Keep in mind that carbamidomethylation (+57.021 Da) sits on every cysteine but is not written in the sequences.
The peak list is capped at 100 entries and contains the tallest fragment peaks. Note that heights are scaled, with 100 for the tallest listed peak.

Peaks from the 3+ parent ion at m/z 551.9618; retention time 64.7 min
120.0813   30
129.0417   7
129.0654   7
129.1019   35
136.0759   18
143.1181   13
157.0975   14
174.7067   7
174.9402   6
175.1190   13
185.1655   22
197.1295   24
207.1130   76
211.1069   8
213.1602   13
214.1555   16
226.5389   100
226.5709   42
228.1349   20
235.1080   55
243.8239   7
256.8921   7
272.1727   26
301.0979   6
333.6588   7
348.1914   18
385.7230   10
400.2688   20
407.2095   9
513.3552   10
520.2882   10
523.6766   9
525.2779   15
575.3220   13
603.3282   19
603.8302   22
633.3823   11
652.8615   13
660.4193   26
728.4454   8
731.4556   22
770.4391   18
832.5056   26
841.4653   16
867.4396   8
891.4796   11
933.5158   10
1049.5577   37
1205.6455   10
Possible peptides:
* QIQNDTLAHLIMTR [90%]
Elemental formula: C70H120N22O22S
Theoretical neutral mass: 1652.8668 Da
Matched intensity: 12%
Bond coverage: 6 of 13
Peak identities: y1 at 175.1190; y3 at 407.2095; y4 at 520.2882; y5 at 633.3823; y6 at 770.4391; y6²⁺ at 385.7230; y7 at 841.4653; b8-NH3 at 867.4396; a2 at 214.1555
Likely interfering peptide: SFIVGVGCTAFIKPR [z=3] - b2 at 235.1080; y2 at 272.1727; b3 at 348.1914; y3 at 400.2688; y4 at 513.3552; y5 at 660.4193; y6 at 731.4556; y7 at 832.5056; y9 at 1049.5577; y11 at 1205.6455

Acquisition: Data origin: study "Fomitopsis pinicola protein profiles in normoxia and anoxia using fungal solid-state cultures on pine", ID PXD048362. The origin of the sample is Fomitopsis pinicola. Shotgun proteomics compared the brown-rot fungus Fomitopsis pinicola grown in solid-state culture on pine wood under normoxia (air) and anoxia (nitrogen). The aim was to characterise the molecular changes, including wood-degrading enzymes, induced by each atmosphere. The proteins underwent trypsin digestion. Source instrument: Orbitrap Exploris 480.